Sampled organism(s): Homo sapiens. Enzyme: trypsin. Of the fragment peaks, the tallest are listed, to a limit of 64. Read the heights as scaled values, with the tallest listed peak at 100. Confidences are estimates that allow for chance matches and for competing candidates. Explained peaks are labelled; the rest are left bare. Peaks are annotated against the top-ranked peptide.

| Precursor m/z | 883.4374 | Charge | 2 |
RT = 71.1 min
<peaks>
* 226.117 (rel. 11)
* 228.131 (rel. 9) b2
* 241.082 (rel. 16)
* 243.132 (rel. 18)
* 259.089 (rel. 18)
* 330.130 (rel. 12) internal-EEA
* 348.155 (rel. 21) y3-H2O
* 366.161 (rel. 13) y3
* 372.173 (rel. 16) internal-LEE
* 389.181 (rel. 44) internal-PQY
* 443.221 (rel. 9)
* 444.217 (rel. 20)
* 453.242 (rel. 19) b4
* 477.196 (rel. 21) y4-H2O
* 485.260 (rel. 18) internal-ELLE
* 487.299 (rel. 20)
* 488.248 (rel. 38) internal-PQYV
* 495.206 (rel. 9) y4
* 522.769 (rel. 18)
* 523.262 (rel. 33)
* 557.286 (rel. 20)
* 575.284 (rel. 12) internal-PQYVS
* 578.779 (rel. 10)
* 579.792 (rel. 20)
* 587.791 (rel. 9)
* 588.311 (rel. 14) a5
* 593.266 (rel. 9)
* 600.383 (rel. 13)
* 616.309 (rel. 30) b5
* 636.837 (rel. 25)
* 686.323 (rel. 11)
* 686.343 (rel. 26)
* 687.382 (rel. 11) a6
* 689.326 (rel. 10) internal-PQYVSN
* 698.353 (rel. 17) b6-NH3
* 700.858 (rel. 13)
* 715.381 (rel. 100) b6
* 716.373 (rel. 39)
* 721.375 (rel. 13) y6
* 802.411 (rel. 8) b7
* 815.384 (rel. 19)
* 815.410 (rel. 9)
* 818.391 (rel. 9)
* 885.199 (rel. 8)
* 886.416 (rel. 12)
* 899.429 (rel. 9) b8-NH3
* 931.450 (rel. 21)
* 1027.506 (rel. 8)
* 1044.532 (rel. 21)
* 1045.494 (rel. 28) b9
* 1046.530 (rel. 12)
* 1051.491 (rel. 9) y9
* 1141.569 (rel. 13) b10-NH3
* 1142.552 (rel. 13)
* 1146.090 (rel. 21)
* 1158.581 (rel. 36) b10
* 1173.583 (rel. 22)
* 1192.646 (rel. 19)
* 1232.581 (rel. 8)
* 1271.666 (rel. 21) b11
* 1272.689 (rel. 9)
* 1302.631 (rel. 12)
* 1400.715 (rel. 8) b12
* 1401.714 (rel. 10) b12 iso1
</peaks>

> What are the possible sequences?
  NLPQYVSNELLEEAF: 0.99

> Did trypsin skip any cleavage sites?
There are none.

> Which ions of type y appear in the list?
y3, y4, y6 and y9.